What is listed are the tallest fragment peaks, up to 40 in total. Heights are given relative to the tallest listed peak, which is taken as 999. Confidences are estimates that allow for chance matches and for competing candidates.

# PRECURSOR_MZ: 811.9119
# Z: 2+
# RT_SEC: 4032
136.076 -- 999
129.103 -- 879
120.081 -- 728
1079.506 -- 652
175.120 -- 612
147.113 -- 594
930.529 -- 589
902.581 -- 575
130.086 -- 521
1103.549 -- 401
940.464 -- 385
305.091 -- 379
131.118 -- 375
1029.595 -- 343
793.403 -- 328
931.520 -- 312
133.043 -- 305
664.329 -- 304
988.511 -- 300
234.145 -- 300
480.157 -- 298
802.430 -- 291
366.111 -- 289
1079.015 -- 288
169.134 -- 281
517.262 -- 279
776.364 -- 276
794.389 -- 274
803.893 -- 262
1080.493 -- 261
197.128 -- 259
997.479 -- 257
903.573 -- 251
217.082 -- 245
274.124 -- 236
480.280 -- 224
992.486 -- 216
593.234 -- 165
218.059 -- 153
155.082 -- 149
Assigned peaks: [(147.113, "y1"), (234.145, "y2"), (480.280, "y4"), (218.059, "b2"), (305.091, "b3"), (129.103, "y1-H2O"), (130.086, "y1-NH3"), (133.043, "a1"), (120.081, "immonium F")]
Best match: C(cam)GSEDTAPVIIFVSK (90%)
Modified residues: carbamidomethylation on C1 | Molecular formula: C71H115N17O24S | Explained intensity: 28% | Bond coverage: 5 of 14 | Neutral mass: 1621.809 Da | Residues the ladder does not order: C1-G2, E4-I11, F12-V13

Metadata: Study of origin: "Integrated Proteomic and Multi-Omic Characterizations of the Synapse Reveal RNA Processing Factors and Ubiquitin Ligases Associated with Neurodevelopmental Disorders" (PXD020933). The study covers Homo sapiens and Mus musculus. The sample: strain: hiPSC-derived induced neurons; material: induced neurons; time: 3 weeks; extract: postsynaptic density fraction. The protein sample was treated with trypsin for digestion. The peptide ions were fragmented by HCD; the mass spectrometer was Q Exactive.